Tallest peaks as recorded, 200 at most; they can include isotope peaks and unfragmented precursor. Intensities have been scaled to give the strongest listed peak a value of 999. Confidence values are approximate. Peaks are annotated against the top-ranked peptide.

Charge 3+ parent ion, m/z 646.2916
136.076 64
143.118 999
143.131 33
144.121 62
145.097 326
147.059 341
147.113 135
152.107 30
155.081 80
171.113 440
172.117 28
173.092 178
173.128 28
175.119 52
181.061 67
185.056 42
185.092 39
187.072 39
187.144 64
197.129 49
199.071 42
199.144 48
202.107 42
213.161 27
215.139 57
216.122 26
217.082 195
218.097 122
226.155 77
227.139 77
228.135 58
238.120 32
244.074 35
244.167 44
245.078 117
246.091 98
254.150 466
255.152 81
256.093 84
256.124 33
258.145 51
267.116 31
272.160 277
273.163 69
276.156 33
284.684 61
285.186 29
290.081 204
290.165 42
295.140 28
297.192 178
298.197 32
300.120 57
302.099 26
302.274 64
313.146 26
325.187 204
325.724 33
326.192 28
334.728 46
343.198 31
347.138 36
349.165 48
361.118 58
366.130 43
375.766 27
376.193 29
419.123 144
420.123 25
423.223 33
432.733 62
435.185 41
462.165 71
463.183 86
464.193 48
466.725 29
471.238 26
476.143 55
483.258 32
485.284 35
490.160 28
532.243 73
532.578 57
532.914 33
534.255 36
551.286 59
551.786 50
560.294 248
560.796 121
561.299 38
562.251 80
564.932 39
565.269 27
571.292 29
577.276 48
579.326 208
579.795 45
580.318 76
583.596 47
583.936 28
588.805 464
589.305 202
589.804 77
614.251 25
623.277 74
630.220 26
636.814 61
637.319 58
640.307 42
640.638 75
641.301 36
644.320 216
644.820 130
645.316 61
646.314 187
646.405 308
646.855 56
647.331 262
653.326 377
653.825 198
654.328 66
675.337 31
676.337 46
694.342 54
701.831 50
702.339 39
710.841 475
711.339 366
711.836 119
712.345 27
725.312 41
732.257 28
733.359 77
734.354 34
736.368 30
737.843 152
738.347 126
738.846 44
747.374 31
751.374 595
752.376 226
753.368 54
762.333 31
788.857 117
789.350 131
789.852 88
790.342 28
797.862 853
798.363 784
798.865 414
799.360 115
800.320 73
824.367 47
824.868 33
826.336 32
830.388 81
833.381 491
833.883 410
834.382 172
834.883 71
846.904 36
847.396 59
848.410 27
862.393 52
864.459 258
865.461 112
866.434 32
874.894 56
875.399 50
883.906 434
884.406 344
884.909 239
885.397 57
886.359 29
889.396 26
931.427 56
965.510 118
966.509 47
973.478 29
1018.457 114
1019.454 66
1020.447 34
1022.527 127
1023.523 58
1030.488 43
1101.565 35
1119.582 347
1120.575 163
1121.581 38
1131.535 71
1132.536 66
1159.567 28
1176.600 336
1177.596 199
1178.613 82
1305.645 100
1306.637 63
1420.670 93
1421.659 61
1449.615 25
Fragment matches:
- y1 +K, 147.113
- y5, 644.320
- y7 +GE, 830.388
- y8 +T, 931.427
- y9 +S, 1018.457
- y10 +L, 1131.535
- y15++, 846.904
- y15+++, 564.932
- b2 +DE, 245.078
- b13-H2O, 1449.615
- a2, 217.082
- imm(Y), 136.076
- y15+++ isotope, 565.269
- y9 isotope, 1019.454
- y10 isotope, 1132.536
Candidates, best first:
1. DEPSDYVLSTGEC[Propionamide]HSVK, 30%

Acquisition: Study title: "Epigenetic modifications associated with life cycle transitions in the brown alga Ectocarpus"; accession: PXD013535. Material from Ectocarpus siliculosus was analysed. Sample details: strain: Ec32; material: histones from isolated nuclei; extract: acid-extracted histones, SDS-PAGE gel band, protease digest. Digestion of the proteins employed trypsin. The instrument in this experiment was Q Exactive HF-X; ions were fragmented by HCD.